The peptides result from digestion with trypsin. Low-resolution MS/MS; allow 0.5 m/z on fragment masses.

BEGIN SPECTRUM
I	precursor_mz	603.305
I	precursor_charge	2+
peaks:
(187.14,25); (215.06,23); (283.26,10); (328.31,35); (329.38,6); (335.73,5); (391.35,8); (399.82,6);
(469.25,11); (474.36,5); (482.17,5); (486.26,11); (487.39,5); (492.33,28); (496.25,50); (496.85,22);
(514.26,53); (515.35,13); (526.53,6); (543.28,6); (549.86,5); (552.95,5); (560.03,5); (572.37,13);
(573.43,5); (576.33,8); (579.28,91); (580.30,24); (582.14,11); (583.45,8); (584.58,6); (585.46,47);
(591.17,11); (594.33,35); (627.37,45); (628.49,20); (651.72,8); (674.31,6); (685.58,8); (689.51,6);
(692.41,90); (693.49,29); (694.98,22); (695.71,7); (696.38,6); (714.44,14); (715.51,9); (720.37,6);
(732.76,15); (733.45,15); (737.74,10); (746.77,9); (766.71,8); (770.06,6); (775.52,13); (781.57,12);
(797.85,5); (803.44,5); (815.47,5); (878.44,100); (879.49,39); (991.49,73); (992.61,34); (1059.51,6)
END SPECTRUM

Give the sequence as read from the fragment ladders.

The precursor sits at m/z 603.305 with charge 2+, so the neutral mass is 1204.595 Da.

Start at 19.018 (water plus a proton) and follow the y series from the C-terminus:
y? 391.35: +372.33 = possibly W + W
y? 492.33: +100.98 = T
y? 579.28: +86.95 = S
y? 692.41: +113.13 = L/I
y? 878.44: +186.03 = W
y? 991.49: +113.05 = L/I
Remaining mass between the last y ion and MH+: 214.11 = maybe D + V, or L/I + T; order not shown

b series, N-terminal end first, starting from the mass of a proton (1.007):
b2 215.06: +214.05 = maybe D + V, or L/I + T; order not shown
b3 328.31: +113.25 = L/I
b4 514.26: +185.95 = W
b5 627.37: +113.11 = L/I
b6 714.44: +87.07 = S
b7 815.47: +101.03 = T
b9 1059.51: +244.04 = maybe D + E, or F + P, or L/I + M, or M(+15.99) + P; order not shown
(MH+ - H2O) less the final b ion: 128.08 = K/Q

Partial sequence: [gap 214.05]LWLST[gap 244.04](K/Q). Each L may be isoleucine.

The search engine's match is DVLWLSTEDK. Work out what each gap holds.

214.05 Da is DV, whose residues add up to 214.095.
244.04 Da is ED, whose residues add up to 244.070.
Total: 1204.598 Da calculated, 1204.595 Da from the precursor.

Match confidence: 0.99
Assigned peaks:
y3 +EDK 391.35
y4 +T 492.33
y5 +S 579.28
y6 +L 692.41
y7 +W 878.44
y8 +L 991.49
b2 +DV 215.06
b3 +L 328.31
b4 +W 514.26
b5 +L 627.37
b6 +S 714.44
b7 +T 815.47
b9 +ED 1059.51
y6-H2O 674.31
b6-H2O 696.38
a2 187.14
a4 486.26
b4-H2O or y8^2+ 496.25
prec-H2O^2+ 594.33
b4 13C 515.35
y5 13C 580.30
b5 13C 628.49
y6 13C 693.49
y7 13C 879.49
y8 13C 992.61